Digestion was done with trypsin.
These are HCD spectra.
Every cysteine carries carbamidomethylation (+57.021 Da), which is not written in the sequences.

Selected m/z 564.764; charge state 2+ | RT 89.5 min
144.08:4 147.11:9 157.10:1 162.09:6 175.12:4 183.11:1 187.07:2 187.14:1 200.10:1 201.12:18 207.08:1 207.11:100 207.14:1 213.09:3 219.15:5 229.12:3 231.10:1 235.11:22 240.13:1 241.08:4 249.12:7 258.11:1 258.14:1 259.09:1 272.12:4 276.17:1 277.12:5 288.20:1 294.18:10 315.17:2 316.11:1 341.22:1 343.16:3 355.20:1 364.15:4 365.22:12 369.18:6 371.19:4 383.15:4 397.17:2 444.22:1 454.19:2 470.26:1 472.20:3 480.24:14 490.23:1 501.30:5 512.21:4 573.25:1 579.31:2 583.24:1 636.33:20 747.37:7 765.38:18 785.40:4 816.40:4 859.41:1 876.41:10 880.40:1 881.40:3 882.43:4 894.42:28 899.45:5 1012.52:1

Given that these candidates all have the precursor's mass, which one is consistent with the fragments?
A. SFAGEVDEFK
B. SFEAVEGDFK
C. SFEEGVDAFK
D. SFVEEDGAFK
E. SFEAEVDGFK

C
Match counts for b and y ions: 4 for A, 6 for B, 10 for C, 5 for D and 6 for E.

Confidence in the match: 99%
Peak labels:
y1 147.11
GV internal 157.10
EG internal 187.07
a2 207.11
EE-28 internal 231.10
b2 235.11
EE-18 internal 241.08
FE-28 internal 249.12
EE internal 259.09
GVD internal 272.12
y2-18 276.17
FE internal 277.12
y2 294.18
EEG internal 316.11
GVDA internal 343.16
b3 364.15
y3 365.22
y4 480.24
y5 579.31
y6 636.33
y7-18 747.37
y7 765.38
y8-18 876.41
y8 894.42